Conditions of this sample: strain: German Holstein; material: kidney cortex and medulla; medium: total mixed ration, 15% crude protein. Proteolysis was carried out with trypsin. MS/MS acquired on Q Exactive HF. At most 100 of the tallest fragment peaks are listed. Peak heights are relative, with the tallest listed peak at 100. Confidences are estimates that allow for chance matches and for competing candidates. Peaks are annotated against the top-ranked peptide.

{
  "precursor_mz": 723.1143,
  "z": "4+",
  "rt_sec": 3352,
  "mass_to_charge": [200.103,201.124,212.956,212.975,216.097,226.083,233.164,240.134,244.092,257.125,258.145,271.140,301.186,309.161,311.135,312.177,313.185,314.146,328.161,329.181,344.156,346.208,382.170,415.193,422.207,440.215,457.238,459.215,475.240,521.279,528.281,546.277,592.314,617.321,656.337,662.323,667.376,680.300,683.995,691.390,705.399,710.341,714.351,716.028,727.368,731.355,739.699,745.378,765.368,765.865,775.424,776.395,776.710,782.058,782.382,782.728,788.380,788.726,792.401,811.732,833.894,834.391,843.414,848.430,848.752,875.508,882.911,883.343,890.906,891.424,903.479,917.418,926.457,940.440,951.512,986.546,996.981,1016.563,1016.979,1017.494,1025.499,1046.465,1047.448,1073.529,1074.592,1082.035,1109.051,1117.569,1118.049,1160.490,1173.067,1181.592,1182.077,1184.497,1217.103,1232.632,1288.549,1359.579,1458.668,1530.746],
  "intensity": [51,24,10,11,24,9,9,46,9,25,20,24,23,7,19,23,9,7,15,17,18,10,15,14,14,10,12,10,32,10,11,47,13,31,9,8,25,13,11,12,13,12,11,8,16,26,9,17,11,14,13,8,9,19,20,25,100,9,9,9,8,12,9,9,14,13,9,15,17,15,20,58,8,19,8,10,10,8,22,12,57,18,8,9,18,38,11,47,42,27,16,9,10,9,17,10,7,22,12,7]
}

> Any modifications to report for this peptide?
None.

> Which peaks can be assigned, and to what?
y2 312.177, y3 475.240, y4 546.277, y5 617.321, y5²⁺ 309.161, y6 731.355, y7 788.380, y8 917.418, y8²⁺ 459.215, y9 1046.465, y10 1160.490, y11 1288.549, y12 1359.579, y12²⁺ 680.300, y13 1458.668, y14²⁺ 765.368, y15²⁺ 833.894, y16²⁺ 890.906, y17²⁺ 940.440, y18²⁺ 996.981, y19²⁺ 1025.499, y19³⁺ 683.995, y20²⁺ 1082.035, y21²⁺ 1117.569, y21³⁺ 745.378, y22²⁺ 1181.592, y23²⁺ 1217.103, y23³⁺ 811.732, b2 201.124, b3 258.145, b4 329.181, b5 457.238, b6 528.281, b7 656.337, b8 727.368, y19-NH3²⁺ 1016.979, y20-NH3²⁺ 1073.529, y21-NH3²⁺ 1109.051, y22-NH3²⁺ 1173.067, b3-H2O 240.134, b5-NH3 440.215, b8-NH3 710.341, a4 301.186, internal-AQ 200.103, internal-SGA 216.097, internal-NE-H2O 226.083, internal-NE 244.092, internal-GAQ 257.125, internal-AQA 271.140, internal-QAL 313.185, internal-AQN 314.146, internal-QAQ 328.161, internal-SGAQ 344.156, y14²⁺ 13C 765.865, y15²⁺ 13C 834.391

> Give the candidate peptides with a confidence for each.
* LSGAQAQALGLVNHAVAQNEEGNAAYHR (firm)

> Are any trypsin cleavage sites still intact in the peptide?
The peptide contains none.